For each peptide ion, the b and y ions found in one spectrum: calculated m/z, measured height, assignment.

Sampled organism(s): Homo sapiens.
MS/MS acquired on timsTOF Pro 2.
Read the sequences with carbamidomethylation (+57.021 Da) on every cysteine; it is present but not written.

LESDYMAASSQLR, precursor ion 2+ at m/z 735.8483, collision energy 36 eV
MZ=503.294|INT=97 y4
MZ=590.326|INT=65 y5
MZ=732.400|INT=100 y7
MZ=739.297|INT=63 b6
MZ=863.440|INT=72 y8
MZ=1026.504|INT=99 y9
MZ=1141.531|INT=51 y10
MZ=1228.563|INT=56 y11

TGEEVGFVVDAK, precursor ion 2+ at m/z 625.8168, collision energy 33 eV
MZ=288.119|INT=29 b3
MZ=333.177|INT=22 y3
MZ=417.162|INT=34 b4
MZ=432.245|INT=45 y4
MZ=516.230|INT=18 b5
MZ=531.314|INT=22 y5
MZ=573.251|INT=31 b6
MZ=678.382|INT=28 y6
MZ=720.320|INT=19 b7
MZ=735.404|INT=100 y7
MZ=819.388|INT=17 b8
MZ=834.472|INT=24 y8
MZ=918.457|INT=17 b9
MZ=963.515|INT=22 y9
MZ=1092.557|INT=15 y10
MZ=1149.579|INT=26 y11

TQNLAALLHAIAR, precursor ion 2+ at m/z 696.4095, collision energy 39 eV
MZ=230.114|INT=34 b2
MZ=246.156|INT=33 y2
MZ=344.156|INT=85 b3
MZ=359.240|INT=43 y3
MZ=430.277|INT=35 y4
MZ=457.241|INT=20 b4
MZ=528.278|INT=24 b5
MZ=567.336|INT=57 y5
MZ=599.315|INT=19 b6
MZ=680.420|INT=35 y6
MZ=712.399|INT=64 b7
MZ=793.504|INT=23 y7
MZ=864.541|INT=31 y8
MZ=935.578|INT=100 y9
MZ=1048.663|INT=16 y10
MZ=1146.663|INT=17 b11
MZ=1162.705|INT=24 y11

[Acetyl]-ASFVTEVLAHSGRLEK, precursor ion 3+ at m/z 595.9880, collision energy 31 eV
MZ=201.087|INT=42 b2
MZ=348.155|INT=41 b3
MZ=447.224|INT=61 b4
MZ=449.249|INT=65 y8²⁺
MZ=505.791|INT=100 y9²⁺
MZ=545.341|INT=42 y4
MZ=619.846|INT=62 y11²⁺
MZ=670.370|INT=100 y12²⁺
MZ=689.394|INT=47 y6
MZ=719.904|INT=67 y13²⁺
MZ=793.438|INT=43 y14²⁺
MZ=826.453|INT=64 y7
MZ=836.954|INT=64 y15²⁺
MZ=897.490|INT=39 y8
MZ=1010.574|INT=25 y9

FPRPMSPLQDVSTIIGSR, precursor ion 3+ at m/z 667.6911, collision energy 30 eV
MZ=319.172|INT=70 y3
MZ=407.207|INT=42 b7²⁺
MZ=432.257|INT=24 y4
MZ=527.779|INT=100 b9²⁺
MZ=538.291|INT=49 y10²⁺
MZ=545.341|INT=48 y5
MZ=585.292|INT=71 b10²⁺
MZ=629.323|INT=91 b5
MZ=646.388|INT=97 y6
MZ=716.355|INT=44 b6
MZ=733.420|INT=93 y7
MZ=752.395|INT=71 y14²⁺
MZ=785.408|INT=93 b14²⁺
MZ=832.489|INT=65 y8
MZ=926.492|INT=43 b8
MZ=947.516|INT=23 y9
MZ=1075.574|INT=53 y10
MZ=1169.577|INT=43 b10

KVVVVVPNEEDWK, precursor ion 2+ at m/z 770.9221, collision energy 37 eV
MZ=327.239|INT=77 b3
MZ=448.219|INT=44 y3
MZ=525.376|INT=27 b5
MZ=577.262|INT=69 y4
MZ=624.444|INT=100 b6
MZ=917.400|INT=100 y7
MZ=1016.468|INT=42 y8
MZ=1115.537|INT=38 y9
MZ=1214.605|INT=42 y10
MZ=1313.674|INT=42 y11